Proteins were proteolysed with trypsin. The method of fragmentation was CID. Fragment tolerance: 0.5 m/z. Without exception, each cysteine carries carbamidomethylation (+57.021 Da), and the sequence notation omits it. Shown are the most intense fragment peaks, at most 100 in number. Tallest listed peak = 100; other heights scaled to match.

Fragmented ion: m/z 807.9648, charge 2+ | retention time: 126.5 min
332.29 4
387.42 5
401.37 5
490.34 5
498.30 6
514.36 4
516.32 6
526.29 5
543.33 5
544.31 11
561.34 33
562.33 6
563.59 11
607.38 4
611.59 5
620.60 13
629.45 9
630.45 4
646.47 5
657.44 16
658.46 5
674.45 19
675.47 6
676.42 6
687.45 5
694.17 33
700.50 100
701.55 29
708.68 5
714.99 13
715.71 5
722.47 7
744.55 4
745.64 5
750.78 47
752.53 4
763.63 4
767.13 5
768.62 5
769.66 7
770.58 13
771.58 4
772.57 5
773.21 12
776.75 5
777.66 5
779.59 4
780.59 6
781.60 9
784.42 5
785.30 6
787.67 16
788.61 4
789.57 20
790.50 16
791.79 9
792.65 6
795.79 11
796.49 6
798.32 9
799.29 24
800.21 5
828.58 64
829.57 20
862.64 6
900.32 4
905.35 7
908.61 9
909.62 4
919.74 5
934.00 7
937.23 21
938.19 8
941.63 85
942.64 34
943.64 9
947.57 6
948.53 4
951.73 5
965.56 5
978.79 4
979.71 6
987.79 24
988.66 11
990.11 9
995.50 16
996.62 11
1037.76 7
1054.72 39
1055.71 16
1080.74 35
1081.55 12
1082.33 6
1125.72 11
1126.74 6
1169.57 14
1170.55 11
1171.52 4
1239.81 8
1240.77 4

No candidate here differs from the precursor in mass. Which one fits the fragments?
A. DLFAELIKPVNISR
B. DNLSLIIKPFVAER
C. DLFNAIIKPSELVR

C
Tally of matched b and y ions: 8 for A, 5 for B and 16 for C.

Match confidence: near certain
Peak labels:
387.42,y3
490.34,b4
516.32,y4
543.33,b5-H2O
544.31,b5-NH3
561.34,b5
562.33,b5 isotope
563.59,y10++
620.60,y11++
646.47,a6
657.44,b6-NH3
658.46,b6-NH3 isotope
674.45,b6
675.47,b6 isotope
694.17,y12++
700.50,y6
701.55,y6 isotope
750.78,y13++
770.58,b7-NH3
771.58,b7-NH3 isotope
799.29,prec-H2O++
828.58,y7
829.57,y7 isotope
941.63,y8
942.64,y8 isotope
1037.76,y9-NH3
1054.72,y9
1055.71,y9 isotope
1125.72,y10
1126.74,y10 isotope
1239.81,y11
1240.77,y11 isotope